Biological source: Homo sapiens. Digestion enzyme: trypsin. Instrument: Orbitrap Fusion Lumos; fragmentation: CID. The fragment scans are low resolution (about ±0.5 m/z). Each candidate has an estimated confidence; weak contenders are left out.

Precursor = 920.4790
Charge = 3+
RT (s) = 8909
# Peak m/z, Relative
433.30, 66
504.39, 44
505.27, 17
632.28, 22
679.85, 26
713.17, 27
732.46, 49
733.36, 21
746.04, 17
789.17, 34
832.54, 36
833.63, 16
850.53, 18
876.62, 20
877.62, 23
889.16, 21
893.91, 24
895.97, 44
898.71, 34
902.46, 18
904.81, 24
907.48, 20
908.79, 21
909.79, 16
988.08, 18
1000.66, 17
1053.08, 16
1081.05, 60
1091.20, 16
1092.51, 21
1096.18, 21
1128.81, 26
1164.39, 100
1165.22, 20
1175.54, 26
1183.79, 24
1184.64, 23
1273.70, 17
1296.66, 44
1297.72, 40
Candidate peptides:
1. VQQMIGQIDGLISQLEMDQQAGK[+229.1629] [0.90]
Formula: C114[13C]4H200N31[15N]O39S2; Monoisotopic mass: 2758.4196 Da; Mass error: -1.6 ppm; Intensity explained: 52%; Cleavages seen: 10 of 22; Source protein: Mitochondrial proton/calcium exchanger protein (LETM1, O95202); Organism: Homo sapiens; Precursor neutral mass: 2758.415 Da
Peak assignments:
| m/z | ion |
|---|---|
| 433.30 | y2 |
| 504.39 | y3 |
| 505.27 | y3 M+1 |
| 632.28 | y4 |
| 732.46 | y11++ |
| 789.17 | y12++ |
| 877.62 | b16++ |
| 898.71 | b8 |
| 988.08 | y16++ |
| 1000.66 | b18++ |
| 1081.05 | y18++ |
| 1164.39 | b21++ |
| 1183.79 | b11 or b22-H2O++ |
| 1296.66 | b12 |
| 1297.72 | b12 M+1 |